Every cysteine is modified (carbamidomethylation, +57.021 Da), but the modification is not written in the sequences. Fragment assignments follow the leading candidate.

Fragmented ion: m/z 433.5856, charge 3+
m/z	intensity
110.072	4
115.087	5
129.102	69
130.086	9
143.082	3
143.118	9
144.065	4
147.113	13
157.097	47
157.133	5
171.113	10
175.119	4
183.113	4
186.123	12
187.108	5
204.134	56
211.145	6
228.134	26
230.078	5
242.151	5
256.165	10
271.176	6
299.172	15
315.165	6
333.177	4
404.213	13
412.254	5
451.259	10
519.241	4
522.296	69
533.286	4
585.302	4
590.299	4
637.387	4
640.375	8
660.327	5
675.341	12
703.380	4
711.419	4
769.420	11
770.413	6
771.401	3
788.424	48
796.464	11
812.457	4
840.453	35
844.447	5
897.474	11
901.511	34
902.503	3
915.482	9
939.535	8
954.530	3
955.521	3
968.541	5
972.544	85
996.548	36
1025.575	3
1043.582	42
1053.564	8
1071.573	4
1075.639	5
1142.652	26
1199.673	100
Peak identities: y12 at 1199.673, y9 at 972.544, y10²⁺ at 522.296, a2 at 129.102, y2 at 204.134, y7 at 788.424, b2 at 157.097, y10 at 1043.582, y8 at 901.511, int. GVA at 228.134, y11 at 1142.652, int. GVAA at 299.172, y4 at 404.213, y1 at 147.113, y6 at 675.341, y2-H2O at 186.123, y8²⁺ at 451.259, int. VA at 171.113, b3 at 256.165, int. VA-CO at 143.118, y1-NH3 at 130.086, y3-H2O at 315.165, y7-H2O at 770.413, int. AA-CO at 115.087, int. VAA at 242.151, y2-NH3 at 187.108, y3 at 333.177, y5 at 519.241, int. AA at 143.082, y9-NH3 at 955.521, y7-NH3 at 771.401, y10-H2O at 1025.575, y9-H2O at 954.530
First choice: VGVAAIIRDAEGK
Confidence in the match: very high, 99%
Lower-ranked matches: n/a
Molecular formula: C56H99N17O18
Theoretical neutral mass: 1297.7354 Da
Intensity explained: 76%
Backbone bonds with an ion: 12 of 12
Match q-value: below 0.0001
From protein: Nudix hydrolase domain-containing protein (SMACR_00549, A0A8S8ZXD2)
Location: 15-27
Species: Sordaria macrospora
Measured neutral mass: 1297.735 Da
Stretches of unproven order: none

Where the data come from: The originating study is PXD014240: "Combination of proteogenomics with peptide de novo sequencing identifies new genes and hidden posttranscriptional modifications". Species: Sordaria macrospora. Conditions of this sample: strain: R19027 (wild type); genotype: wild type; genome: PRJNA391581; material: mycelium; time: 7 days; medium: BMM liquid medium; method: trypsin digestion, pH 8. The proteins had been digested by trypsin.